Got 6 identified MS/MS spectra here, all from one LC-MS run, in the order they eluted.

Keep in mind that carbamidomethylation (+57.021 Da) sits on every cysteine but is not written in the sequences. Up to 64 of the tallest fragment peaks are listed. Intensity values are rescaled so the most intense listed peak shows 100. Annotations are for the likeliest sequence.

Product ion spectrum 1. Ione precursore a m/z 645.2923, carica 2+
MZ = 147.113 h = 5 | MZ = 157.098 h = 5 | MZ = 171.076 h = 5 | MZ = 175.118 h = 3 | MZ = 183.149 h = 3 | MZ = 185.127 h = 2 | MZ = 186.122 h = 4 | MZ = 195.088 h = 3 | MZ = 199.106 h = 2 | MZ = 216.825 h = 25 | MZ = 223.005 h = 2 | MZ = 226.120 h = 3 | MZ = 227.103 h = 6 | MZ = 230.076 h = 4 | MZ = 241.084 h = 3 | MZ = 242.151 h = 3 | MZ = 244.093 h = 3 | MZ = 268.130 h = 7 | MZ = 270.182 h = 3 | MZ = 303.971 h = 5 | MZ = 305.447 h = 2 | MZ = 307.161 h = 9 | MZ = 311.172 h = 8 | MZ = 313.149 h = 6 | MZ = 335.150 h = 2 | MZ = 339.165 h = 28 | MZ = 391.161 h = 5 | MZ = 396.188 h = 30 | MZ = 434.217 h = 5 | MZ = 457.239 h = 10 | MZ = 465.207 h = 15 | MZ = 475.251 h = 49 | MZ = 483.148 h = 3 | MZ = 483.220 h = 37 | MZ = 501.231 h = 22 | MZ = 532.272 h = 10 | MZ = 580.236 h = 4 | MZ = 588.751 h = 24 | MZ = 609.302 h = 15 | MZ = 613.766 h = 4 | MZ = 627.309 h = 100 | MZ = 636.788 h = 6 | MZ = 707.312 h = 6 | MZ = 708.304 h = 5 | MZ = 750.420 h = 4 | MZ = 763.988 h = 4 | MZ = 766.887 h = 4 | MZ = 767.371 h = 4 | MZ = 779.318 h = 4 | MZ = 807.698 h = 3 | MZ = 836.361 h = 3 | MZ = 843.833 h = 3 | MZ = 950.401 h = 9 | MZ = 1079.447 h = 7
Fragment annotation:
175.118	y1
183.149	a2
335.150	y2
434.217	y3
580.236	y10-NH3²⁺
588.751	y10²⁺
636.788	parent-NH3²⁺
707.312	y6
836.361	y7
950.401	y8
1079.447	y9
Peptide call: IPENESADVCR
ID confidence: 90%
Modifications: only the fixed ones
Intensity explained: 13%
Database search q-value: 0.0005
From protein: Plexin-C1 (PLXNC1, A0A3Q1LTZ7)
Residues: 1215-1225
Species: Bos taurus
Order taken from the database: S6-D8

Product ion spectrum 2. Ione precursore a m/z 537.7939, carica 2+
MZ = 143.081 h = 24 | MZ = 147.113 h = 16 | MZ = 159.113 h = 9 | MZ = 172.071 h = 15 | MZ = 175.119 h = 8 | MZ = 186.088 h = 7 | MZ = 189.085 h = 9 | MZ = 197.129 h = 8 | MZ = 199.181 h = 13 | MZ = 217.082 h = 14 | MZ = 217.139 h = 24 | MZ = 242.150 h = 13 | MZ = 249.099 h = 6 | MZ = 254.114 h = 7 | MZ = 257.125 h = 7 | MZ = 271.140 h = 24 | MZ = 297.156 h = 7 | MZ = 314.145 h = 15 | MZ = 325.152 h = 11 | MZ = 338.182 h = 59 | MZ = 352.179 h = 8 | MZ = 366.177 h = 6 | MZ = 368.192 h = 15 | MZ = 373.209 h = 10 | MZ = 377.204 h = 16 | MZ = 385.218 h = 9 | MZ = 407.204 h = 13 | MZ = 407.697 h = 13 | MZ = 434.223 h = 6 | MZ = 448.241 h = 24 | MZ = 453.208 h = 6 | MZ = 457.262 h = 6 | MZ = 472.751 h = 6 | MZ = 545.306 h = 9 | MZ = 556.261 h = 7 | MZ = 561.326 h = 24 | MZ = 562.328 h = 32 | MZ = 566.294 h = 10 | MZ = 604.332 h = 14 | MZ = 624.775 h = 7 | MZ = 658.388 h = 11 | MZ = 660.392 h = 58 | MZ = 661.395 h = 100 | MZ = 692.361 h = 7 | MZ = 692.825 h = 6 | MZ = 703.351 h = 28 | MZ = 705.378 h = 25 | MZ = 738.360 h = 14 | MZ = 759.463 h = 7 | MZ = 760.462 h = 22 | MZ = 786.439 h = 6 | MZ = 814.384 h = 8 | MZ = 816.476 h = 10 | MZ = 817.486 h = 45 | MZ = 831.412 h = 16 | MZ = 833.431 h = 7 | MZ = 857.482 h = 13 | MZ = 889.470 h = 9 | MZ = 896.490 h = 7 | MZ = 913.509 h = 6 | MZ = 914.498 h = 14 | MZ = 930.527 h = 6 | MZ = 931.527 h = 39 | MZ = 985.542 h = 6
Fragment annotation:
147.113	y1
242.150	b3
434.223	y4
604.332	y6
705.378	y7
833.431	y8
Peptide call: GALQTGIDTAK
ID confidence: 90%
Modifications: none
Intensity explained: 8%
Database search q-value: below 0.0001
From protein: Perilipin-4 (PLIN4, A0A3Q1LS93)
Residues: 152-162
Species: Bos taurus
Order taken from the database: G1-L3, G6-I7, D8-A10
Probably co-isolated: AANGVVLATEK [z=2] - b2 143.081, b3 257.125, b4 314.145, y3 377.204, y4 448.241, y5 561.326, y6 660.392, y7 759.463, y9 930.527

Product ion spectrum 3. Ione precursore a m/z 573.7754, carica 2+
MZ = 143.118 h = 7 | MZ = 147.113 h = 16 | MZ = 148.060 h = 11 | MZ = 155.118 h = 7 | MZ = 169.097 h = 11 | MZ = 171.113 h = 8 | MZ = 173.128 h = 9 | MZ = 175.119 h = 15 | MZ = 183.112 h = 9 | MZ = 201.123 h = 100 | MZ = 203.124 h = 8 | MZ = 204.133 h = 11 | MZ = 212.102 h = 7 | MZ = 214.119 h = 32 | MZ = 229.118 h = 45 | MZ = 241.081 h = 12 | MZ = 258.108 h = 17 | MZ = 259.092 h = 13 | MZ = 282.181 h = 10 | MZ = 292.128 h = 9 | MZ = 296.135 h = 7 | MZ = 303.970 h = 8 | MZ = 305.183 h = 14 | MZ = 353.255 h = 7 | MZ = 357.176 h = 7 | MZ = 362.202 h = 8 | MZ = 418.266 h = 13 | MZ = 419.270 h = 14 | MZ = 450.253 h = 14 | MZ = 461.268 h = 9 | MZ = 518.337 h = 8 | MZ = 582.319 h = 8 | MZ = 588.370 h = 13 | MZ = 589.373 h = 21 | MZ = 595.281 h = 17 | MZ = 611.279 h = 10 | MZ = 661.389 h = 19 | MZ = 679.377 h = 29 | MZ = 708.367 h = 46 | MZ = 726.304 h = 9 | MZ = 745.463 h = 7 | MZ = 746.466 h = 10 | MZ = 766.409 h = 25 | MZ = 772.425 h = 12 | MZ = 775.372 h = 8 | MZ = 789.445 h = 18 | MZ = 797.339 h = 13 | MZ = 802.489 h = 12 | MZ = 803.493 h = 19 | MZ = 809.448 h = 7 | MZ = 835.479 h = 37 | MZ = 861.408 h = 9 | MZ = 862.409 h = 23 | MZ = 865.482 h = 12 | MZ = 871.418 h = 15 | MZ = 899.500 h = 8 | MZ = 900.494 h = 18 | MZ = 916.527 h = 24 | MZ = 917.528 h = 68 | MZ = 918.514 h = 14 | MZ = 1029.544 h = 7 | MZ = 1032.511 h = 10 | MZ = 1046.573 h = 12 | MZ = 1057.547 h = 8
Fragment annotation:
148.060	y1
258.108	y2-H2O
259.092	y2-NH3
296.135	b3
595.281	b6
708.367	b7
Peptide call: SAHIEGLYQE
ID confidence: 90%
Modifications: none
Intensity explained: 11%
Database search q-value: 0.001
From protein: Lipid droplet assembly factor 1 (LDAF1, E1BFE0)
Residues: 185-194
Species: Bos taurus
Order taken from the database: S1-H3, I4-G6, Y8-Q9

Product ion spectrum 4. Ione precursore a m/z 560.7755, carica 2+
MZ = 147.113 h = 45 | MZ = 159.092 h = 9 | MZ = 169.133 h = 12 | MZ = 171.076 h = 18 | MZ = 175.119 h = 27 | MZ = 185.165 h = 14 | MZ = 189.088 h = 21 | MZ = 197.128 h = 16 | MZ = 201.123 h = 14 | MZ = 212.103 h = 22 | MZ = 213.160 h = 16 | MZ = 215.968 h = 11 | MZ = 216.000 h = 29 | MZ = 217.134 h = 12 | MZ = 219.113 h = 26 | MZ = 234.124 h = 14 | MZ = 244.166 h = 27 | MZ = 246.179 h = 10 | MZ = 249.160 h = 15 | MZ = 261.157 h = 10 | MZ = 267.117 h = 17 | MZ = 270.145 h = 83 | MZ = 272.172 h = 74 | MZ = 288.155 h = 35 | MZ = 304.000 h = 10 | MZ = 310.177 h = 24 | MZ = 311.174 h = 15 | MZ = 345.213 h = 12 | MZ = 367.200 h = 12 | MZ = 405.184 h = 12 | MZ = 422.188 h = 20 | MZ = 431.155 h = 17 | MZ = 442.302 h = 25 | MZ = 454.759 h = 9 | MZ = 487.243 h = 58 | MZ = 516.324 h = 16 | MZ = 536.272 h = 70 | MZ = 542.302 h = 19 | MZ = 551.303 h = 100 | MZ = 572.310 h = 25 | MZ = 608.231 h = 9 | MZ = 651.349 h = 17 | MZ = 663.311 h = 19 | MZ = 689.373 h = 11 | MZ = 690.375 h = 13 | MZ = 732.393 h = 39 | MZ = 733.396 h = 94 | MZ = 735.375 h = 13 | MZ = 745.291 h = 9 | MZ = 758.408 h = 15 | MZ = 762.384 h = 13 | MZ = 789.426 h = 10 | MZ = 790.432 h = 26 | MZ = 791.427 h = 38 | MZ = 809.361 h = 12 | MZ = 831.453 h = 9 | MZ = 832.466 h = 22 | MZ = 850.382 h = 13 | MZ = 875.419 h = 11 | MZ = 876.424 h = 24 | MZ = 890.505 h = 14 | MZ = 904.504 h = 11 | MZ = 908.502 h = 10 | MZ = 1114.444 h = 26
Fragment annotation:
147.113	y1
217.134	a2
261.157	y2
487.243	y8²⁺
663.311	y5
762.384	y6
876.424	y7
Peptide call: FPNVECINK
ID confidence: 90%
Modifications: only the fixed ones
Intensity explained: 12%
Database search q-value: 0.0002
From protein: Erbin (ERBIN, E1BKT3)
Residues: 813-821
Species: Bos taurus
Order taken from the database: E5-I7

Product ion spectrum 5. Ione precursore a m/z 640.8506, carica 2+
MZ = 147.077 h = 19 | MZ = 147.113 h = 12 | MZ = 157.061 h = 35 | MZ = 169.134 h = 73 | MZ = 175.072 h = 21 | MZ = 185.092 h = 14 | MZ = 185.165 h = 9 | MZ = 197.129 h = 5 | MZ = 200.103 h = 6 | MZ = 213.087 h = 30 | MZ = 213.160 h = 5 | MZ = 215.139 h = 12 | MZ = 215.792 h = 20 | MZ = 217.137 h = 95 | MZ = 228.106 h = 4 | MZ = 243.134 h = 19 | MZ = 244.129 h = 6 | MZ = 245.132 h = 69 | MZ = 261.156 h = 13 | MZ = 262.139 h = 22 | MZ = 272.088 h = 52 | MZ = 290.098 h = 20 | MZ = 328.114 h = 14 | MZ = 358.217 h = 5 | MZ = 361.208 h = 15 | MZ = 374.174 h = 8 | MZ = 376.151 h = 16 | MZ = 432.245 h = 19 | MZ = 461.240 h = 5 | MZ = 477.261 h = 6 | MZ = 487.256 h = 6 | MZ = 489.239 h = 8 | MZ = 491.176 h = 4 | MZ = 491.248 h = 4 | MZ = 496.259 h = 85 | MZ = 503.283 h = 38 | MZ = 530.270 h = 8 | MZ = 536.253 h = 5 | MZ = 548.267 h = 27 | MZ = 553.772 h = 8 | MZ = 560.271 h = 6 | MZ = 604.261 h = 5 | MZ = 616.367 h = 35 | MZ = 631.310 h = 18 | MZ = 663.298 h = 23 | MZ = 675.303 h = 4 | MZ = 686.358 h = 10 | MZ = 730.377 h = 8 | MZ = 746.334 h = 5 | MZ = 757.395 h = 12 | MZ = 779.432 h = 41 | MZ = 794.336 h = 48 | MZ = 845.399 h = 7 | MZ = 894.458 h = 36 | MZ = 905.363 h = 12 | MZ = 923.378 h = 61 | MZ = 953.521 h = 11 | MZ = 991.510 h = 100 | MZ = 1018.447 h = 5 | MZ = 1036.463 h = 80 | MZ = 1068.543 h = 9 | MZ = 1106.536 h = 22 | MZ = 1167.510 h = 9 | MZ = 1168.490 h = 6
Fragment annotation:
185.165	a2
213.160	b2
477.261	y11²⁺
530.270	y6
686.358	y8
757.395	y9
953.521	y11
1068.543	y12
Peptide call: LVDPVAGVGGPGSR
ID confidence: 90%
Modifications: none
Intensity explained: 5%
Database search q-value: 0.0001
From protein: CD2 antigen cytoplasmic tail-binding protein 2 (CD2BP2, A0AAA9T3B8)
Residues: 55-68
Species: Bos taurus
Order taken from the database: L1-V2, P4-V5, G7-V8, G9-R14
Probably co-isolated: LMIEMDGTENK [z=2] - y1 147.113, b2 245.132, y2 261.156, b3 358.217, b4 487.256, y4 491.248, y5 548.267, y6 663.298, y7 794.336, y8 923.378, y9 1036.463, y10 1167.510

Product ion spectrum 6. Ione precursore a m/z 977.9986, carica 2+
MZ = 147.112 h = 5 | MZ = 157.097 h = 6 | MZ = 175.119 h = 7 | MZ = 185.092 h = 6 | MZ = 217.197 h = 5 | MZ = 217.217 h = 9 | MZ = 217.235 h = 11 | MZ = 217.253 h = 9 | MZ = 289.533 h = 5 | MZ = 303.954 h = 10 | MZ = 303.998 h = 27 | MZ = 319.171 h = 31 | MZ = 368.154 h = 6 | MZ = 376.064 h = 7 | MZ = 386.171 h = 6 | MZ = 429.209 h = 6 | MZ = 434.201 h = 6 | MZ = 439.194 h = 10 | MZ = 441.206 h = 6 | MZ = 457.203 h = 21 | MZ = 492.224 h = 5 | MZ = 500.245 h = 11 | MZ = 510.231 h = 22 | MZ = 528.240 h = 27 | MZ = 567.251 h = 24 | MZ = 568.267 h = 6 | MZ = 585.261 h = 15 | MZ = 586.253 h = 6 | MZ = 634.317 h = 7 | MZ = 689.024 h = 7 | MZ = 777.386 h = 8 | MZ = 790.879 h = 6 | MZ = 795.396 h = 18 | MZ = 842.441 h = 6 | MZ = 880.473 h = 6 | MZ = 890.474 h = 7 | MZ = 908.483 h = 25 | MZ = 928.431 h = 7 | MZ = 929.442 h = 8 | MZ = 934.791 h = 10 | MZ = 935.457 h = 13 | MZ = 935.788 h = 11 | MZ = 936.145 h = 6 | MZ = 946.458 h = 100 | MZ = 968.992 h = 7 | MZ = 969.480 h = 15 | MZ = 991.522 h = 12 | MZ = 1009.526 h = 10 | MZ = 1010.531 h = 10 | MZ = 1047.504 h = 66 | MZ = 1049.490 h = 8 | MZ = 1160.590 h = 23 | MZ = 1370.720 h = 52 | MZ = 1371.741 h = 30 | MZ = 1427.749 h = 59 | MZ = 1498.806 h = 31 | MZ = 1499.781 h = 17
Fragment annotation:
157.097	a2
175.119	y1
185.092	b2
319.171	y3
368.154	b5-H2O
386.171	b5
429.209	a6
434.201	y4
439.194	b6-H2O
441.206	internal PSGGAA
457.203	b6
500.245	a7
510.231	b7-H2O
528.240	b7
567.251	b8-H2O
585.261	b8
634.317	y6
777.386	b10-H2O
795.396	b10
842.441	y18²⁺
890.474	b11-H2O
908.483	b11
929.442	y9-NH3
946.458	y9
968.992	parent-H2O²⁺
969.480	parent-NH3²⁺
991.522	b12-H2O
1009.526	b12
1010.531	b12 isotope
1047.504	y10
1160.590	y11
1370.720	y13
1427.749	y14
1498.806	y15
Peptide call: SPSGGAAGPLLTPSQSLDGSR
ID confidence: 99%
Modifications: none
Intensity explained: 75%
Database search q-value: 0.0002
From protein: Potassium channel tetramerization domain containing 12 (KCTD12, G3N3D4)
Residues: 186-206
Species: Bos taurus
Order taken from the database: S1-P2, P9-L10, P13-Q15, S16-L17, G19-S20

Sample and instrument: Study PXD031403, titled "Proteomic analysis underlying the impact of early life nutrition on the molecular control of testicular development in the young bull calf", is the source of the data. The biological material was derived from Bos taurus. Sample details: material: testes parenchyma. Enzyme: trypsin. Setup: Q Exactive, HCD.